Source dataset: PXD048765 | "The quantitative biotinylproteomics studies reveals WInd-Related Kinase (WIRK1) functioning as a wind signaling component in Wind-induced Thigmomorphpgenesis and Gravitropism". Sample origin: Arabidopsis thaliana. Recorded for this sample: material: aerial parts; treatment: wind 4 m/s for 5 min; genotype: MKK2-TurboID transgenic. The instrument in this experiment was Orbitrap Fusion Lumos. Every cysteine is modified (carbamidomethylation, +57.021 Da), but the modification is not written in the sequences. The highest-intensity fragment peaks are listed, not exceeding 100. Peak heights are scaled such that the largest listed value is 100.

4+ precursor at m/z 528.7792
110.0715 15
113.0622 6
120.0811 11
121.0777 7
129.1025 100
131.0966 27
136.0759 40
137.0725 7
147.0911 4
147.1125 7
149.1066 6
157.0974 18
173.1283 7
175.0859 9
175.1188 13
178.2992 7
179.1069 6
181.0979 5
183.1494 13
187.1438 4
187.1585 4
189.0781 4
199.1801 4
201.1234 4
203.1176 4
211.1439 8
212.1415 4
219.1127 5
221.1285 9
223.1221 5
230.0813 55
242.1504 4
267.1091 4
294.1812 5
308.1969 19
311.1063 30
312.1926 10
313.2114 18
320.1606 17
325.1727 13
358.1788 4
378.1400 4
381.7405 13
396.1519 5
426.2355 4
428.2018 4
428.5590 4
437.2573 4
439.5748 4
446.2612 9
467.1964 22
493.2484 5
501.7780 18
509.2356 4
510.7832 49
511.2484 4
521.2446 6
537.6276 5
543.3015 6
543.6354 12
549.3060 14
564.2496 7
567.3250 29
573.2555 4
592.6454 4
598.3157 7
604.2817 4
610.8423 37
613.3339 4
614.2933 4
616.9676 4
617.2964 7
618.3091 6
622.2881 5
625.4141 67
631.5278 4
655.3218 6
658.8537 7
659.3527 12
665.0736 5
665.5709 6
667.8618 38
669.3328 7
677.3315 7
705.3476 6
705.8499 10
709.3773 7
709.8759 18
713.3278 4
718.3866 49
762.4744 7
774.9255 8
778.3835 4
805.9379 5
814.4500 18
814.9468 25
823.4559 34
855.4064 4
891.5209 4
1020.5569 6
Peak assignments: 175.12 (y1 +R), 625.41 (y5), 313.21 (y5++), 762.47 (y6 +H), 381.74 (y6++), 891.52 (y7 +E), 446.26 (y7++), 1020.56 (y8 +E), 510.78 (y8++), 567.33 (y9++ +L), 610.84 (y10++ +S), 667.86 (y11++ +N), 718.39 (y12++ +T), 774.93 (y13++ +L), 823.46 (y14++ +P), 549.31 (y14+++), 598.32 (y15+++ +M(ox)), 157.10 (b2 +GV), 320.16 (b3 +Y), 467.20 (b4 +M(ox)), 564.25 (b5 +P), 677.33 (b6 +L), 778.38 (b7 +T), 437.26 (y7-H2O++), 501.78 (y8-H2O++), 658.85 (y11-H2O++), 659.35 (y11-NH3++), 709.38 (y12-H2O++), 709.88 (y12-NH3++), 814.45 (y14-H2O++), 814.95 (y14-NH3++), 613.33 (b6-CH4SO), 129.10 (a2), 173.13 (int. SL-CO), 183.15 (int. PL-CO), 201.12 (int. SL), 211.14 (int. PL), 267.11 (int. EH), 294.18 (int. PLT-H2O), 311.11 (int. YM(ox)), 312.19 (int. PLT), 358.18 (int. M(ox)PL), 378.14 (int. EEH-H2O), 396.15 (int. EEH), 426.24 (int. PLTN), 509.24 (int. LEEH), 521.24 (int. YM(ox)PL), 110.07 (imm H), 136.08 (imm Y)
Proposed peptide: GVYM(ox)PLTNSLEEHPPKKR, near certain
Calculated monoisotopic mass: 2111.0834 Da
Protein match: Nuclear pore complex protein NUP1 (NUP1, Q9CAF4)
Taxon: Arabidopsis thaliana
Measured neutral mass: 2111.088 Da